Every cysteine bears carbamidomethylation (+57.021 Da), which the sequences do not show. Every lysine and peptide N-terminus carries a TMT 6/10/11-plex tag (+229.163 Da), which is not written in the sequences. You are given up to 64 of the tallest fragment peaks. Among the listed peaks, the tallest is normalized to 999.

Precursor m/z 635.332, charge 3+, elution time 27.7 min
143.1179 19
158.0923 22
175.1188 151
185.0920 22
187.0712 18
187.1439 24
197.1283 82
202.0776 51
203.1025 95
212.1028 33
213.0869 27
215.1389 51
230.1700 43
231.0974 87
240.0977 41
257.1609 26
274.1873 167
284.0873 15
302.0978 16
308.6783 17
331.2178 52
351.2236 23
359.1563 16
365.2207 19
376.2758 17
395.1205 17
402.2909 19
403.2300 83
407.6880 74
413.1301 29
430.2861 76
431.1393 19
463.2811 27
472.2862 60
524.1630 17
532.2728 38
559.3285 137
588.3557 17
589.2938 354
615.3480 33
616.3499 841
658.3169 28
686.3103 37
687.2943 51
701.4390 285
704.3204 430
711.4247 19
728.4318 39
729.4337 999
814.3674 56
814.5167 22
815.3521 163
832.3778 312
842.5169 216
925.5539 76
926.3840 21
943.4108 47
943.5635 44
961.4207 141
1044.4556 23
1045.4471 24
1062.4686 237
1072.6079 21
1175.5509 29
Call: TVEGIITEQN(+0.98)GEEVR
Conf.: 0.99
Other candidates: none
PTMs: deamidation on N10; Formula: C77[13C]4H135N20[15N]O31; Monoisotopic mass: 1902.9737 Da; Bond coverage: 14 of 14; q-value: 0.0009; Order taken from the database: none
What each peak is: 158.09 [y1-NH3] | 175.12 [y1] | 187.07 [int. EG] | 187.14 [int. IT-CO] | 197.13 [int. IT-H2O] | 203.10 [int. TE-CO] | 213.09 [int. TE-H2O] | 215.14 [int. IT] | 230.17 [intact tag] | 231.10 [int. TE] | 257.16 [y2-NH3] | 274.19 [y2] | 284.09 [int. N(+0.98)GE-H2O] | 302.10 [int. N(+0.98)GE] | 331.22 [b1] | 359.16 [int. TEQ] | 402.29 [a2] | 403.23 [y3] | 407.69 [y7-H2O^2] | 430.29 [b2] | 431.14 [int. N(+0.98)GEE] | 532.27 [y4] | 559.33 [b3] | 588.36 [a4] | 589.29 [y5] | 616.35 [b4] | 686.31 [y6-H2O] | 687.29 [y6-NH3] | 701.44 [a5] | 704.32 [y6] | 711.42 [b5-H2O] | 729.43 [b5] | 814.37 [y7-H2O] | 815.35 [y7-NH3] | 832.38 [y7] | 842.52 [b6] | 925.55 [b7-H2O] | 943.41 [y8-H2O] | 943.56 [b7] | 961.42 [y8] | 1044.46 [y9-H2O] | 1045.45 [y9-NH3] | 1062.47 [y9] | 1072.61 [b8] | 1175.55 [y10]

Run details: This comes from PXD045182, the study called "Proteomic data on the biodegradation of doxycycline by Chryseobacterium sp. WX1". The biological source of the sample is Chryseobacterium sp. P567. The sample: strain: WX1; material: cells; time: 24 h; medium: doxycycline degradation medium. The proteins underwent trypsin digestion. Spectra were recorded on Orbitrap Exploris 480 using HCD fragmentation.